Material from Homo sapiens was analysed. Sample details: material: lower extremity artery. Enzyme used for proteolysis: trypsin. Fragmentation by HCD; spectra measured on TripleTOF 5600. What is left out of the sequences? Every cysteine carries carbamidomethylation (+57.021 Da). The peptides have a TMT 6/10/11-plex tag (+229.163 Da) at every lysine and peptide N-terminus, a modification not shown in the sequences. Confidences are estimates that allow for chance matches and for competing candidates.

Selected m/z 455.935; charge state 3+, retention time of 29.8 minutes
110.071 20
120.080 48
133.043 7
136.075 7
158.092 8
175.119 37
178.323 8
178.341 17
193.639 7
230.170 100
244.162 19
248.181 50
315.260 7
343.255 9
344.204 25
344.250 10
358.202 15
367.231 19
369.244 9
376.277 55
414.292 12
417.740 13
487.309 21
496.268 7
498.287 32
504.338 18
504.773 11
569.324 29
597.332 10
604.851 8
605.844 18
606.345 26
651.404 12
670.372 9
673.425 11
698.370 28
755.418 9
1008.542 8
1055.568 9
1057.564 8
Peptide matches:
* REAEFQK 0.99
Formula: C55[13C]8H102N14[15N]2O17; Monoisotopic mass: 1364.7818 Da; Matched intensity: 44%; Bond coverage: 4 of 6; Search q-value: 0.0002; Order taken from the database: E2-E4
Labelled peaks: F immonium 120.080 | b1++ 193.639 | cleaved tag 230.170 | b4++ 358.202 | y1 376.277 | b2-NH3 498.287 | y2 504.338 | b3-NH3 569.324 | y3 651.404 | b4-NH3 698.370